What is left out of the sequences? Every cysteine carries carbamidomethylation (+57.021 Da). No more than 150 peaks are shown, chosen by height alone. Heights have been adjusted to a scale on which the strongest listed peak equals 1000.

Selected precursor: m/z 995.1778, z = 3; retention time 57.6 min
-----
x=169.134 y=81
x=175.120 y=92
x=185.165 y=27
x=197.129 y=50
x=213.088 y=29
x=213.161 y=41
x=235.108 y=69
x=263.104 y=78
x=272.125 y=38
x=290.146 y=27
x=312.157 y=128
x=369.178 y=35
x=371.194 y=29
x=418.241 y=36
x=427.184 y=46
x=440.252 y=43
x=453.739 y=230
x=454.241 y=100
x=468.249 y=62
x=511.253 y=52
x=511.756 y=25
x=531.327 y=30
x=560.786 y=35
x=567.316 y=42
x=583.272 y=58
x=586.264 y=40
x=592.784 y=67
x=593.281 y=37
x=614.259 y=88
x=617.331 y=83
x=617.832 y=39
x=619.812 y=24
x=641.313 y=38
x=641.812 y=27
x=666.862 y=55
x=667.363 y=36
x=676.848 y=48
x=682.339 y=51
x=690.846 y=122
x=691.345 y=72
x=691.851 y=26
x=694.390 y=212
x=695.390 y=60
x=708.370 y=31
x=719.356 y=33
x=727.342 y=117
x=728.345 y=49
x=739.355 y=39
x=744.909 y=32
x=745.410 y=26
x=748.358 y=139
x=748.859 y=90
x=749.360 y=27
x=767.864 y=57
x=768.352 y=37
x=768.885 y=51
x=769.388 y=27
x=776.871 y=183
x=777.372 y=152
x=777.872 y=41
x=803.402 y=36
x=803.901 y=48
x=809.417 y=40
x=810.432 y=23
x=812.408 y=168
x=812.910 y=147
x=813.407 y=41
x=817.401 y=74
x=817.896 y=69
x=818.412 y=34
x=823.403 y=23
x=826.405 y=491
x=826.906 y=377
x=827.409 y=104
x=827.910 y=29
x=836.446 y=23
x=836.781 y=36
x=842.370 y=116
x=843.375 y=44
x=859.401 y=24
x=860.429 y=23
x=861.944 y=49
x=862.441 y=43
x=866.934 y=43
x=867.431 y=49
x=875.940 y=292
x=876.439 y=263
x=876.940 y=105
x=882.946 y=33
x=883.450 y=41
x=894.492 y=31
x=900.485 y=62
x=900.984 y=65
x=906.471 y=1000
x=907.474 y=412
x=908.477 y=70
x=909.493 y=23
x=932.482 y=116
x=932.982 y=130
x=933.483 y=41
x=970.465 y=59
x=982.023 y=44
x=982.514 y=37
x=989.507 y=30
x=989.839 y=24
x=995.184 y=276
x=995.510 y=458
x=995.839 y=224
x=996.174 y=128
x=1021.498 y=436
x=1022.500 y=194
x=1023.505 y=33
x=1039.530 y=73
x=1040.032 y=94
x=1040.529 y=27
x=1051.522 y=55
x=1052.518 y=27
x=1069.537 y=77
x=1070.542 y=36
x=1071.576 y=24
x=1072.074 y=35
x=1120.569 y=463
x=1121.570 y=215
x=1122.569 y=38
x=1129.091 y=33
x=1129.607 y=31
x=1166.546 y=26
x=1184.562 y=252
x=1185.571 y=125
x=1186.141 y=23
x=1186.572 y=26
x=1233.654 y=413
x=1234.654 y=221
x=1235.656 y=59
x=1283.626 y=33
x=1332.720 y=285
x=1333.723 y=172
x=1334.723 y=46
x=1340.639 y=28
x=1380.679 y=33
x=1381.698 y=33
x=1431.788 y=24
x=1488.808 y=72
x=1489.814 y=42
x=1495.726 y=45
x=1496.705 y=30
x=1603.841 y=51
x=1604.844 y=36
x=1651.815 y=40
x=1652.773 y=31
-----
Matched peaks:
mz,ion
175.120,y1 +R
290.146,y2 +D
418.241,y3 +K
531.327,y4 +L
694.390,y5 +Y
809.417,y6 +D
906.471,y7 +P
453.739,y7^2+
1021.498,y8 +D
511.253,y8^2+
1120.569,y9 +V
560.786,y9^2+
1233.654,y10 +L
617.331,y10^2+
1332.720,y11 +V
666.862,y11^2+
1431.788,y12 +V
1488.808,y13 +G
744.909,y13^2+
1603.841,y14 +D
900.485,y16^2+ +PV
1071.576,y19^2+ +KVD
1129.091,y20^2+ +D
263.104,b2 +DF
614.259,b5 +VDH
727.342,b6 +L
842.370,b7 +D
970.465,b8 +K
1069.537,b9 +V
1184.562,b10 +D
592.784,b10^2+
641.313,b11^2+ +P
1380.679,b12 +V
690.846,b12^2+
748.358,b13^2+ +D
776.871,b14^2+ +G
1651.815,b15 +V
826.405,b15^2+
875.940,b16^2+ +V
932.482,b17^2+ +L
982.023,b18^2+ +V
1039.530,b19^2+ +D
1051.522,b9-18
1166.546,b10-18
682.339,b12-17^2+
739.355,b13-18^2+
767.864,b14-18^2+
768.352,b14-17^2+
817.401,b15-18^2+
866.934,b16-18^2+
235.108,a2
586.264,a5
169.134,int. PV-28
185.165,int. VL-28
197.129,int. PV
213.088,int. DP
213.161,int. VL
272.125,int. VDG
312.157,int. VDP
369.178,int. PVDG
371.194,int. VDGV
427.184,int. DPVD
440.252,int. KVDP
468.249,int. PVDGV
567.316,int. PVDGVV
454.241,y7^2+ isotope
511.756,y8^2+ isotope
593.281,b10^2+ isotope
617.832,y10^2+ isotope
641.812,b11^2+ isotope
667.363,y11^2+ isotope
691.345,b12^2+ isotope
691.851,b12^2+ 2nd isotope
695.390,y5 isotope
728.345,b6 isotope
745.410,y13^2+ isotope
748.859,b13^2+ isotope
749.360,b13^2+ 2nd isotope
777.372,b14^2+ isotope
777.872,b14^2+ 2nd isotope
817.896,b15-18^2+ isotope
826.906,b15^2+ isotope
827.409,b15^2+ 2nd isotope
827.910,b15^2+ 3rd isotope
843.375,b7 isotope
867.431,b16-18^2+ isotope
876.439,b16^2+ isotope
876.940,b16^2+ 2nd isotope
900.984,y16^2+ isotope
907.474,y7 isotope
908.477,y7 2nd isotope
932.982,b17^2+ isotope
933.483,b17^2+ 2nd isotope
1022.500,y8 isotope
1023.505,y8 2nd isotope
1040.032,b19^2+ isotope
1040.529,b19^2+ 2nd isotope
1052.518,b9-18 isotope
1070.542,b9 isotope
1072.074,y19^2+ isotope
1121.570,y9 isotope
1122.569,y9 2nd isotope
1185.571,b10 isotope
1186.572,b10 2nd isotope
1234.654,y10 isotope
1235.656,y10 2nd isotope
1333.723,y11 isotope
1334.723,y11 2nd isotope
1489.814,y13 isotope
1604.844,y14 isotope
Top hit: DFVDHLDKVDPVDGVVLVDPDYLKDR - 99%
Modified residues: none
Calculated mass: 2982.4975 Da
Intensity explained: 82%
Cleavages seen: 22 of 25
Taxon: Homo sapiens
Measured neutral mass: 2982.512 Da
Order not fixed by the main ion series: D1-F2, V3-H5

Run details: The material is from Homo sapiens. Enzymatic digestion was performed using trypsin. Fragmentation was done with HCD.